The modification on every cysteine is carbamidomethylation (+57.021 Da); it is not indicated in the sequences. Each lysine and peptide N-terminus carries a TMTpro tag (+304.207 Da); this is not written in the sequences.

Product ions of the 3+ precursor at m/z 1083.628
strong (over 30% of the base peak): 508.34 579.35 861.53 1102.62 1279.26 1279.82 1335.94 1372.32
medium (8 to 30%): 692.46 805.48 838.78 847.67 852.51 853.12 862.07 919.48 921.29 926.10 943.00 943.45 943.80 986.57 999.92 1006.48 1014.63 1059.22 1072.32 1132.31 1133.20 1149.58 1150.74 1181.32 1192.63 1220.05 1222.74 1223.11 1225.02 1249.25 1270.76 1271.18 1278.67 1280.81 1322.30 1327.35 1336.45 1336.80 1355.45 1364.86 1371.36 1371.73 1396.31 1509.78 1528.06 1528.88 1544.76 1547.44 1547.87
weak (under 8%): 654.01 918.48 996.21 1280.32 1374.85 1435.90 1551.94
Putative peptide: GVQKVVSQSSIYSQTENLIAGK - very high, 99%
Modifications: only the fixed ones; Matched intensity: 40%; Bonds covered: 10 of 21; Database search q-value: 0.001
Fragment annotation: 508.34 (y2) | 579.35 (y3) | 692.46 (y4) | 805.48 (y5) | 919.48 (y6) | 1149.58 (y8) | 1364.86 (y10) | 654.01 (b7++) | 861.53 (b11++) | 943.00 (b12++) | 986.57 (b13++) | 1222.74 (b17++) | 1279.26 (b18++) | 1335.94 (b19++) | 1371.73 (b20++) | 1509.78 (y11-H2O) | 1102.62 (b5-H2O) | 852.51 (b11-H2O++)

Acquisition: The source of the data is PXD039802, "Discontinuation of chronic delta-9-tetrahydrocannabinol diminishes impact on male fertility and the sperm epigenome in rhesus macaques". organism=Macaca mulatta. Sample conditions: run type: fraction series; material: seminal fluid; mixed conditions: pre-THC, moderate THC, heavy THC and post-discontinuation samples plus pooled reference. The sample was digested using trypsin. Mass spectrometer used: Orbitrap Fusion. The fragment scans are low resolution (about ±0.5 m/z).